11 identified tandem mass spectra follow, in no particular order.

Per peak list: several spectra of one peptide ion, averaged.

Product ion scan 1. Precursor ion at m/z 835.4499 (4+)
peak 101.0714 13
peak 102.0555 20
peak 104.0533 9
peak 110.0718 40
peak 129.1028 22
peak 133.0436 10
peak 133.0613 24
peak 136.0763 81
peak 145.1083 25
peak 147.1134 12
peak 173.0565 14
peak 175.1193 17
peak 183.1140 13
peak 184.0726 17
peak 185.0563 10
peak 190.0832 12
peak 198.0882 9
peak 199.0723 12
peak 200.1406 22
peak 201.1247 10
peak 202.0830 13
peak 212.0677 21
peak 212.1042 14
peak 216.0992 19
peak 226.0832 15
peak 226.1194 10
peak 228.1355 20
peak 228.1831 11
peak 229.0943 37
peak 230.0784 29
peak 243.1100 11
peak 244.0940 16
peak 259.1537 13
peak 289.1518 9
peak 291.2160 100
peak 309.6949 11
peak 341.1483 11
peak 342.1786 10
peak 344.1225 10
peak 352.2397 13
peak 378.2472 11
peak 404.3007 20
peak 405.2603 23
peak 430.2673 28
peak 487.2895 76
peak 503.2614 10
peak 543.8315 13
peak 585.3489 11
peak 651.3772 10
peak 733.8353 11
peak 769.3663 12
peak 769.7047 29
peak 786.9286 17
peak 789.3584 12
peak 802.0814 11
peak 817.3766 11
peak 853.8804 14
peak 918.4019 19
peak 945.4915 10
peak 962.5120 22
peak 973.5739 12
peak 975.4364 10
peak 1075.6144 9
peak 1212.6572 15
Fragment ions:
  291.2160 y1
  404.3007 y2
  962.5120 y7
  1212.6572 y9
  309.6949 b3^2
  430.2673 b5^2
  973.5739 b6
  487.2895 b6^2
  543.8315 b7^2
  651.3772 b9^2
  585.3489 b8-H2O^2
  342.1786 int(NLN)
  101.0714 immonium Q
  102.0555 immonium E
  110.0718 immonium H
  145.1083 cleaved tag
Peptide: (itraq4)-K(itraq4)NSIQNITNLNEQNNIHISNENNIK(itraq4) (strong, 90%)
Modifications: an iTRAQ 4-plex tag on the N-terminus, an iTRAQ 4-plex tag on K1 and an iTRAQ 4-plex tag on K25
Calculated mass: 3337.7704 Da
Order taken from the database: K1-S3, I4-Q5, T8-N9, L10-I16, H17-I18, S19-N23

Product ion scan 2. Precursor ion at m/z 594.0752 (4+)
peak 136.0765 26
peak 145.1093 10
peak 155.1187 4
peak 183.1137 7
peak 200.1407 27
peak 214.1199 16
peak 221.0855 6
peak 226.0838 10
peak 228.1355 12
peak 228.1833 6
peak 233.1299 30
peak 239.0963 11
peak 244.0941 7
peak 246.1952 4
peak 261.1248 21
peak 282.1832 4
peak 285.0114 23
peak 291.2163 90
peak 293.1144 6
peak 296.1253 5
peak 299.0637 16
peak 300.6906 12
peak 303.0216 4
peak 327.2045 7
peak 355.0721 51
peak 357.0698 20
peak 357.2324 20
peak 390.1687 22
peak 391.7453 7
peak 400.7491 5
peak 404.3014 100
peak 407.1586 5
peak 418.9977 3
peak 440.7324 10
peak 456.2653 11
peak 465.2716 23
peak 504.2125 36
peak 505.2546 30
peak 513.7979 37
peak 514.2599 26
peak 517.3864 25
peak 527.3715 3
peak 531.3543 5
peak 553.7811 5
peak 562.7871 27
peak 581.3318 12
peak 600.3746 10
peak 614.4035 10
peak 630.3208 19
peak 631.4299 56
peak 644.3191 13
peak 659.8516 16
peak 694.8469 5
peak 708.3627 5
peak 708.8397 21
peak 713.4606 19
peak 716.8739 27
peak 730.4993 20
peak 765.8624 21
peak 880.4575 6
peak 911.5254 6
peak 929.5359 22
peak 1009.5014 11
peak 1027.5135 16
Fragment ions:
  291.2163 y1
  404.3014 y2
  517.3864 y3
  631.4299 y4
  730.4993 y5
  531.3543 b2
  1027.5135 b6
  514.2599 b6^2
  562.7871 b7^2
  644.3191 b8^2
  708.8397 b9^2
  765.8624 b10^2
  614.4035 y4-NH3
  600.3746 b3-H3PO4
  300.6906 b3-H3PO4^2
  713.4606 b4-H3PO4
  357.2324 b4-H3PO4^2
  880.4575 b5-H2O
  400.7491 b5-H3PO4^2
  440.7324 b5-H2O^2
  929.5359 b6-H3PO4
  1009.5014 b6-H2O
  465.2716 b6-H3PO4^2
  505.2546 b6-H2O^2
  513.7979 b7-H3PO4^2
  553.7811 b7-H2O^2
  659.8516 b9-H3PO4^2
  716.8739 b10-H3PO4^2
  200.1407 int(NI-CO)
  214.1199 int(VN)
  226.0838 int(EN-H2O)
  228.1355 int(NI)
  233.1299 int(PY-CO)
  244.0941 int(EN)
  261.1248 int(PY)
  293.1144 int(YE)
  327.2045 int(NIV)
  390.1687 int(EPY)
  407.1586 int(YEN)
  504.2125 int(PYEN)
  136.0765 immonium Y
  145.1093 cleaved tag
Peptide: (itraq4)-K(itraq4)NS(ph)LSEPYENIVNILK(itraq4) (very strong, 99%)
Modifications: an iTRAQ 4-plex tag on the N-terminus, an iTRAQ 4-plex tag on K1, phosphorylation on S3 and an iTRAQ 4-plex tag on K16
Calculated mass: 2372.2718 Da
Order taken from the database: K1-N2, S3-E6

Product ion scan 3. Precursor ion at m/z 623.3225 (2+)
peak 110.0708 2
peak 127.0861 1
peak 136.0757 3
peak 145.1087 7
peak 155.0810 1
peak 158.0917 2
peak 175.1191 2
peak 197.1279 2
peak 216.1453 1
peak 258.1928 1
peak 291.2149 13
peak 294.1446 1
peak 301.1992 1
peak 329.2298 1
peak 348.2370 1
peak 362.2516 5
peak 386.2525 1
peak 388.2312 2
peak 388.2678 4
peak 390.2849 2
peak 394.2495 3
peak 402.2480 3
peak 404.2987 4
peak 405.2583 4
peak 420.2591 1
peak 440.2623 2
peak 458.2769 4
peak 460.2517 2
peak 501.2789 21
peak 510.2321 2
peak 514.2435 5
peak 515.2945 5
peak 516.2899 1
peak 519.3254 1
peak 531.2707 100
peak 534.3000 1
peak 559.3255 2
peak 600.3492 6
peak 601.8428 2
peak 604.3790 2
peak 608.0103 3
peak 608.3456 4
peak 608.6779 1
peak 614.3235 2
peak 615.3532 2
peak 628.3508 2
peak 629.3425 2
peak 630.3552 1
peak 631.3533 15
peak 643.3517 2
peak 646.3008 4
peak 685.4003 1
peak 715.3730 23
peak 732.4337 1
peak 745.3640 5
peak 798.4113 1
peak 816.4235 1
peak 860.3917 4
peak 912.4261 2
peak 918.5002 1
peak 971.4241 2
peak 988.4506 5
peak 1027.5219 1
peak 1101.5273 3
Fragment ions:
  175.1191 y1
  531.2707 y4
  646.3008 y5
  745.3640 y6
  860.3917 y7
  988.4506 y8
  258.1928 b1
  386.2525 b2
  501.2789 b3
  600.3492 b4
  715.3730 b5
  158.0917 y1-NH3
  514.2435 y4-NH3
  971.4241 y8-NH3
  614.3235 precursor-H2O^2
  197.1279 int(PV)
  145.1087 cleaved tag
Peptide: (itraq4)-IQDVDPVC(cam)R (very strong, 99%)
Modifications: an iTRAQ 4-plex tag on the N-terminus and carbamidomethylation on C8
Calculated mass: 1244.6305 Da
Order taken from the database: P6-C8

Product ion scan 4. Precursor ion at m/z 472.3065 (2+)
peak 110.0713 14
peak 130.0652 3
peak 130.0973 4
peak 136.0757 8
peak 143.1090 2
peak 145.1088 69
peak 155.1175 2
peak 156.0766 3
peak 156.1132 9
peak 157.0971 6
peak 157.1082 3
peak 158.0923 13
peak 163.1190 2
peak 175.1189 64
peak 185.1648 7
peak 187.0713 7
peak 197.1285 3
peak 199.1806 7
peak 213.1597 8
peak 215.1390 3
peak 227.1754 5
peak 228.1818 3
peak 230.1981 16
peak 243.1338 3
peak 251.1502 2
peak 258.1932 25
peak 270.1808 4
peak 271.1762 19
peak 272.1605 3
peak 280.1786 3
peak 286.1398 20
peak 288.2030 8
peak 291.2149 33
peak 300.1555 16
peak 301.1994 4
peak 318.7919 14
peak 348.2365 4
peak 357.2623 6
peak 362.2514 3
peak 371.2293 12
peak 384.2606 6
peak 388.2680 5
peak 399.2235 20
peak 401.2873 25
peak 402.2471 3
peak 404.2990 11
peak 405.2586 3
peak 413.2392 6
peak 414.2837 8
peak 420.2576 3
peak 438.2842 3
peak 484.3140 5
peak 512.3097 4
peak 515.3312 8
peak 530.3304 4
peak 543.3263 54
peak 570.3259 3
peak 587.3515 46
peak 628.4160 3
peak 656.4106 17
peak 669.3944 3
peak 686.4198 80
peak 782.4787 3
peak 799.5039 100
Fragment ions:
  175.1189 y1
  288.2030 y2
  401.2873 y3
  530.3304 y4
  587.3515 y5
  686.4198 y6
  258.1932 b1
  357.2623 b2
  414.2837 b3
  543.3263 b4
  656.4106 b5
  157.1082 y1-H2O
  158.0923 y1-NH3
  271.1762 y2-NH3
  384.2606 y3-NH3
  570.3259 y5-NH3
  669.3944 y6-NH3
  230.1981 a1
  515.3312 a4
  628.4160 a5
  157.0971 int(VG)
  187.0713 int(GE)
  199.1806 int(II-CO)
  215.1390 int(EI-CO)
  227.1754 int(II)
  243.1338 int(EI)
  286.1398 int(VGE)
  300.1555 int(GEI)
  399.2235 int(VGEI)
  413.2392 int(GEII)
  145.1088 cleaved tag
Peptide: (itraq4)-LVGEIIR (very strong, 99%)
Modifications: an iTRAQ 4-plex tag on the N-terminus
Calculated mass: 942.5984 Da
Order taken from the database: none

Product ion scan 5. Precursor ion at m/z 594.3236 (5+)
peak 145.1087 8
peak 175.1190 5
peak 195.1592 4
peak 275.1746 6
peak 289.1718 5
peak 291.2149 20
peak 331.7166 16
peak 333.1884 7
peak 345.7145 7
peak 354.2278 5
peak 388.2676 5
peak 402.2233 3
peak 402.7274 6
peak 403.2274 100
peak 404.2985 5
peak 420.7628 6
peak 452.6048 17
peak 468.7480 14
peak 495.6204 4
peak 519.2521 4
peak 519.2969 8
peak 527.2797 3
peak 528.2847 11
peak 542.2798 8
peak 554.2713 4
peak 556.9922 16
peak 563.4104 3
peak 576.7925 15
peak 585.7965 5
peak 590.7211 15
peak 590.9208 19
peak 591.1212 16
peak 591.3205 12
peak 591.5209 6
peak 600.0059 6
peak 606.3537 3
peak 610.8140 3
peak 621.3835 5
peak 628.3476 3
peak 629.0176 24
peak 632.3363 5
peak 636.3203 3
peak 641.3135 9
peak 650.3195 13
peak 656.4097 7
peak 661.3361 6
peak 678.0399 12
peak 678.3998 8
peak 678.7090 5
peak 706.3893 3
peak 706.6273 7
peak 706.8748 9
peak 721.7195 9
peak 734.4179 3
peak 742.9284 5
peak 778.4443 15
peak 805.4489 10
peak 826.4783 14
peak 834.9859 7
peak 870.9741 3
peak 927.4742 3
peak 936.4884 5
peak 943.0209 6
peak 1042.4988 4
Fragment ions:
  291.2149 y1
  563.4104 y2
  420.7628 y4^2
  621.3835 y6^2
  678.3998 y7^2
  452.6048 y7^3
  742.9284 y8^2
  495.6204 y8^3
  778.4443 y9^2
  519.2969 y9^3
  834.9859 y10^2
  556.9922 y10^3
  600.0059 y11^3
  943.0209 y12^2
  629.0176 y12^3
  678.0399 y13^3
  721.7195 y14^3
  289.1718 b2^2
  345.7145 b3^2
  805.4489 b4
  403.2274 b4^2
  936.4884 b5
  468.7480 b5^2
  542.2798 b6^2
  585.7965 b7^2
  650.3195 b8^2
  734.4179 y8-NH3^2
  826.4783 y10-NH3^2
  576.7925 b7-H2O^2
  641.3135 b8-H2O^2
  590.7211 precursor-H2O^5
  590.9208 precursor-NH3^5
  145.1087 cleaved tag
  591.1212 precursor-NH3^5 isotope
  591.3205 precursor-NH3^5 2nd isotope
  591.5209 precursor-NH3^5 3rd isotope
Peptide: (itraq4)-K(itraq4)C(cam)LDMFSELAENK(itraq4)ENYK(itraq4)K(itraq4) (very strong, 99%)
Modifications: an iTRAQ 4-plex tag on the N-terminus, an iTRAQ 4-plex tag on K1, carbamidomethylation on C2, an iTRAQ 4-plex tag on K13, an iTRAQ 4-plex tag on K17 and an iTRAQ 4-plex tag on K18
Calculated mass: 2966.5815 Da
Order taken from the database: K1-C2, K13-E14, N15-Y16

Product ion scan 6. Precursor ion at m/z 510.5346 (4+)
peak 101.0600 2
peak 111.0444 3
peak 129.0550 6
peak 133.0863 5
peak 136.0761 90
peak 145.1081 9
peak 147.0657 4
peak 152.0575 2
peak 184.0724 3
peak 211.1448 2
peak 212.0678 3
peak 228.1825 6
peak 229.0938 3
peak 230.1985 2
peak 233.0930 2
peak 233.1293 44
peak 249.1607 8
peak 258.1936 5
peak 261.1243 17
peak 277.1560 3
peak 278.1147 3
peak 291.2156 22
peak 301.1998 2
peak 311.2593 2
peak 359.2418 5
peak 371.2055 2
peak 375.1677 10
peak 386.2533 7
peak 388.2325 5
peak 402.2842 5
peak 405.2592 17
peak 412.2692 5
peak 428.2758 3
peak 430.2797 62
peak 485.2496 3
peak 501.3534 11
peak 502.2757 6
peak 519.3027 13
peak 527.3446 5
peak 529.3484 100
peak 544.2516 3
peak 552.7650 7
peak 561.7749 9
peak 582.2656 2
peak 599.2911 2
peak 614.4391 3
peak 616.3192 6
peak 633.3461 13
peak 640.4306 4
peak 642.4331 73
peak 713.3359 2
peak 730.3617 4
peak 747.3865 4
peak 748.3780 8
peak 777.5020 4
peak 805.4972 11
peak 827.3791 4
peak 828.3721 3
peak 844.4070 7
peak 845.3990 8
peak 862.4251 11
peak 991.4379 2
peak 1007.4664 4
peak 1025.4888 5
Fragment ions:
  291.2156 y1
  405.2592 y2
  519.3027 y3
  633.3461 y4
  747.3865 y5
  258.1936 b1
  359.2418 b2
  430.2797 b3
  529.3484 b4
  642.4331 b5
  805.4972 b6
  388.2325 y2-NH3
  502.2757 y3-NH3
  616.3192 y4-NH3
  730.3617 y5-NH3
  844.4070 y6-NH3
  1007.4664 y7-NH3
  552.7650 y8-NH3^2
  412.2692 b3-H2O
  230.1985 a1
  402.2842 a3
  501.3534 a4
  614.4391 a5
  777.5020 a6
  211.1448 int(LP)
  229.0938 int(NN)
  233.1293 int(PY-CO)
  249.1607 int(LY-CO)
  261.1243 int(PY)
  277.1560 int(LY)
  278.1147 int(YN)
  375.1677 int(PYN)
  136.0761 immonium Y
  145.1081 cleaved tag
Peptide: (itraq4)-ITAVLYLPYNNNNNK(itraq4) (very strong, 99%)
Modifications: an iTRAQ 4-plex tag on the N-terminus and an iTRAQ 4-plex tag on K15
Calculated mass: 2038.1091 Da
Order taken from the database: L7-N10

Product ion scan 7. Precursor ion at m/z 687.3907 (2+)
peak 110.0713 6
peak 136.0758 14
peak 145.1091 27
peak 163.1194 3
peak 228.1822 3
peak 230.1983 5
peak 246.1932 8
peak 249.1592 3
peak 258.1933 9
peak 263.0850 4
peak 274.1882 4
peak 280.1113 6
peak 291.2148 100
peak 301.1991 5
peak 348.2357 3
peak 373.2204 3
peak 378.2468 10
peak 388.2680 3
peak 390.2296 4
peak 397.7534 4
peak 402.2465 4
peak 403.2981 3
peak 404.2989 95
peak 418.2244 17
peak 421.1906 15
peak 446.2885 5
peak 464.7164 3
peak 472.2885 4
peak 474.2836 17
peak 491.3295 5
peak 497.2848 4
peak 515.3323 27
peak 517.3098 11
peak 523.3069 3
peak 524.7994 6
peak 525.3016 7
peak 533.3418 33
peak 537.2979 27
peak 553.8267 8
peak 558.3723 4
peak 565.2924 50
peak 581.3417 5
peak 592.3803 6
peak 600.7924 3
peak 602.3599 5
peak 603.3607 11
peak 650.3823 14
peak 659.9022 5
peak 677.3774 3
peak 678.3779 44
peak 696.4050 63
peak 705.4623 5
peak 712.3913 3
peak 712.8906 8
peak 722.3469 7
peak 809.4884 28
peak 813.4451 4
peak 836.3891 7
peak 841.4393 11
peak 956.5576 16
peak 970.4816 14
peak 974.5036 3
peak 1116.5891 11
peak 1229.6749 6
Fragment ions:
  291.2148 y1
  404.2989 y2
  533.3418 y3
  696.4050 y4
  809.4884 y5
  956.5576 y6
  1116.5891 y7
  258.1933 b1
  418.2244 b2
  565.2924 b3
  678.3779 b4
  841.4393 b5
  970.4816 b6
  274.1882 y1-NH3
  515.3323 y3-H2O
  230.1983 a1
  390.2296 a2
  537.2979 a3
  650.3823 a4
  813.4451 a5
  421.1906 int(C(cam)FL)
  136.0758 immonium Y
  145.1091 cleaved tag
Peptide: (itraq4)-IC(cam)FLYEIK(itraq4) (very strong, 99%)
Modifications: an iTRAQ 4-plex tag on the N-terminus, carbamidomethylation on C2 and an iTRAQ 4-plex tag on K8
Calculated mass: 1372.7668 Da
Order taken from the database: none

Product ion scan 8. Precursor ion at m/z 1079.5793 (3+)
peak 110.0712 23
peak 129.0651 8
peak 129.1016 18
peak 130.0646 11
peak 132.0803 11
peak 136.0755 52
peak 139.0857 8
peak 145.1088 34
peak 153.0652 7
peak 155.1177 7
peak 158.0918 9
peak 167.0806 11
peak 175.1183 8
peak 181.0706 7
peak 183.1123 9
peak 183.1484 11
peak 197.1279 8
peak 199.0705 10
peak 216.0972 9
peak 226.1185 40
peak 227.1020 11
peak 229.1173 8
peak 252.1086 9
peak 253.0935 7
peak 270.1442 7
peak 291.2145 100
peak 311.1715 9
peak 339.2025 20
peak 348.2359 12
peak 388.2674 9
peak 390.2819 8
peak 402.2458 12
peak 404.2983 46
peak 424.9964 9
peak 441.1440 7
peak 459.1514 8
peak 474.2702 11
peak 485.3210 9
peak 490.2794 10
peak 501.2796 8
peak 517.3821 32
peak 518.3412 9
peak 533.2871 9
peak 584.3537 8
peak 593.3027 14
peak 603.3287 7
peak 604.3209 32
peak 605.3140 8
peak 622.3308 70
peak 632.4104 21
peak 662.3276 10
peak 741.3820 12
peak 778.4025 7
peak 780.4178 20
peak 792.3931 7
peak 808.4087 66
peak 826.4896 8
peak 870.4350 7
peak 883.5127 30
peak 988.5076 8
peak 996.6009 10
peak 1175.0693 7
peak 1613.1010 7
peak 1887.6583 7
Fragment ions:
  291.2145 y1
  404.2983 y2
  517.3821 y3
  632.4104 y4
  826.4896 y6
  883.5127 y7
  996.6009 y8
  622.3308 b4
  808.4087 b5
  490.2794 b3-H2O
  604.3209 b4-H2O
  988.5076 b7-H2O
  780.4178 a5
  216.0972 int(NT)
  226.1185 int(PQ)
  229.1173 int(DI)
  252.1086 int(GGH)
  253.0935 int(HD)
  339.2025 int(PQL)
  110.0712 immonium H
  136.0755 immonium Y
  145.1088 cleaved tag
  605.3140 b4-H2O isotope
Peptide: (itraq4)-IYSNWPTYPQLYINTELIGGHDIIK(itraq4) (strong, 90%)
Modifications: an iTRAQ 4-plex tag on the N-terminus and an iTRAQ 4-plex tag on K25
Calculated mass: 3235.7161 Da
Order taken from the database: I1-N4, P6-L17, G20-H21

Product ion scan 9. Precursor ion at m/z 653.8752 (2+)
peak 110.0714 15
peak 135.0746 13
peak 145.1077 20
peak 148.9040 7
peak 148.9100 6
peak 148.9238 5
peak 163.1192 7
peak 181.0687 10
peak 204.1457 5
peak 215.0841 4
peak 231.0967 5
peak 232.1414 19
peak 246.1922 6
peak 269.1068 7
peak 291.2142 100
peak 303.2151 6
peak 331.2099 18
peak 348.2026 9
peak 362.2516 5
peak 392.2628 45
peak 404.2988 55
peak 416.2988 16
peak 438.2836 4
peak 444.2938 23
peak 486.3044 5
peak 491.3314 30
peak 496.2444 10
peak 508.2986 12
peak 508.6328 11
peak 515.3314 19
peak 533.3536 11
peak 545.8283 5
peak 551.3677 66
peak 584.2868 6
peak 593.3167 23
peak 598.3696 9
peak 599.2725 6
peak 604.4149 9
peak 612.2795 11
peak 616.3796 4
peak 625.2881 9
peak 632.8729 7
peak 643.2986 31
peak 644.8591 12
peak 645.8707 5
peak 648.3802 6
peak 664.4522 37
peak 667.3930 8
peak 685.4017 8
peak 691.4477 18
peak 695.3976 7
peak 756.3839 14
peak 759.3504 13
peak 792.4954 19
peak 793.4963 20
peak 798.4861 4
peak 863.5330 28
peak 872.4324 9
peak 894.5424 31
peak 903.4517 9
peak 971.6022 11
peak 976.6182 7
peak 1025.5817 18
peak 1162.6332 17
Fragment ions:
  291.2142 y1
  404.2988 y2
  551.3677 y3
  664.4522 y4
  793.4963 y5
  894.5424 y6
  1025.5817 y7
  643.2986 b4
  756.3839 b5
  903.4517 b6
  533.3536 y3-H2O
  496.2444 b3-H2O
  625.2881 b4-H2O
  231.0967 int(TE)
  110.0714 immonium H
  145.1077 cleaved tag
Peptide: (itraq4)-HMTEIFIK(itraq4) (very strong, 99%)
Modifications: an iTRAQ 4-plex tag on the N-terminus and an iTRAQ 4-plex tag on K8
Calculated mass: 1305.7359 Da
Order taken from the database: none

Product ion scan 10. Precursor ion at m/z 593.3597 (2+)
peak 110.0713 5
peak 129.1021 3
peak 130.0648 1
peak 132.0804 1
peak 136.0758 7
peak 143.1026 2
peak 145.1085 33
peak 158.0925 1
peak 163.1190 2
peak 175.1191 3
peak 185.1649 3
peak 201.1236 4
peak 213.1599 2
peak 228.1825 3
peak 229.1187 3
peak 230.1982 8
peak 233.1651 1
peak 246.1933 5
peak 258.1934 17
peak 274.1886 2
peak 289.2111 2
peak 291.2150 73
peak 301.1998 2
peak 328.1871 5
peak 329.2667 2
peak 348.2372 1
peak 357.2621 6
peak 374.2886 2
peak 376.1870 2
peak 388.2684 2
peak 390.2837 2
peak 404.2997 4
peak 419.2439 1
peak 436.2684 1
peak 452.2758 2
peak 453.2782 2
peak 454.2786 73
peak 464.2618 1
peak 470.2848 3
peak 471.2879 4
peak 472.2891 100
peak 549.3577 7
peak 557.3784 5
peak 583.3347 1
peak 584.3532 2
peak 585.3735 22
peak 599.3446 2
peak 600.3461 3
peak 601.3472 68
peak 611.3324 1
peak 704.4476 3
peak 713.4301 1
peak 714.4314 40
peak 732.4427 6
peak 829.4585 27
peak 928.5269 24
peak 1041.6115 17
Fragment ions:
  291.2150 y1
  454.2786 y2
  601.3472 y3
  714.4314 y4
  829.4585 y5
  928.5269 y6
  258.1934 b1
  357.2621 b2
  472.2891 b3
  585.3735 b4
  732.4427 b5
  274.1886 y1-NH3
  436.2684 y2-H2O
  583.3347 y3-H2O
  230.1982 a1
  329.2667 a2
  557.3784 a4
  704.4476 a5
  584.3532 precursor-H2O^2
  201.1236 int(DI-CO)
  229.1187 int(DI)
  328.1871 int(VDI)
  376.1870 int(DIF)
  136.0758 immonium Y
  145.1085 cleaved tag
Peptide: (itraq4)-LVDIFYK(itraq4) (very strong, 99%)
Modifications: an iTRAQ 4-plex tag on the N-terminus and an iTRAQ 4-plex tag on K7
Calculated mass: 1184.7049 Da
Order taken from the database: none

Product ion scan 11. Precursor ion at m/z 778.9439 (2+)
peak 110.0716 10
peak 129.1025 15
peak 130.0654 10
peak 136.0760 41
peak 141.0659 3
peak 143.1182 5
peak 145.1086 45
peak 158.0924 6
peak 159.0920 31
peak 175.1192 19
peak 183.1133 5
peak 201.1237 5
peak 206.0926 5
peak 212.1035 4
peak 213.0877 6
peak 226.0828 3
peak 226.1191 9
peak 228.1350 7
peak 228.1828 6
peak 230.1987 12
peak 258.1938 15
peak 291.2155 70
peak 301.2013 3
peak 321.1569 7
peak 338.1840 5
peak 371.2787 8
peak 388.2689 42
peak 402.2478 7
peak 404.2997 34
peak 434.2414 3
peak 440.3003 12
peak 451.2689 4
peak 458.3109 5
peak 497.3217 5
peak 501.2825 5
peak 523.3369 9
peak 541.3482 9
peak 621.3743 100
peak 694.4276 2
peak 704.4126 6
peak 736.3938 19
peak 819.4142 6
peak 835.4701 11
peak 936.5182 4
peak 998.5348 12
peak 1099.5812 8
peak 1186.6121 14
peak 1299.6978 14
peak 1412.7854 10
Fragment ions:
  175.1192 y1
  338.1840 y2
  451.2689 y3
  621.3743 y5
  736.3938 y6
  835.4701 y7
  998.5348 y8
  1099.5812 y9
  1186.6121 y10
  1299.6978 y11
  258.1938 b1
  371.2787 b2
  458.3109 b3
  936.5182 b7
  158.0924 y1-NH3
  321.1569 y2-NH3
  434.2414 y3-NH3
  440.3003 b3-H2O
  541.3482 b4-H2O
  704.4126 b5-H2O
  230.1987 a1
  183.1133 int(LS-H2O)
  201.1237 int(LS)
  136.0760 immonium Y
  145.1086 cleaved tag
Peptide: (itraq4)-ILSTYVDGIIYR (very strong, 99%)
Modifications: an iTRAQ 4-plex tag on the N-terminus
Calculated mass: 1555.8732 Da
Order taken from the database: G8-I9

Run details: Sample origin: Plasmodium falciparum. Fragmentation used: HCD.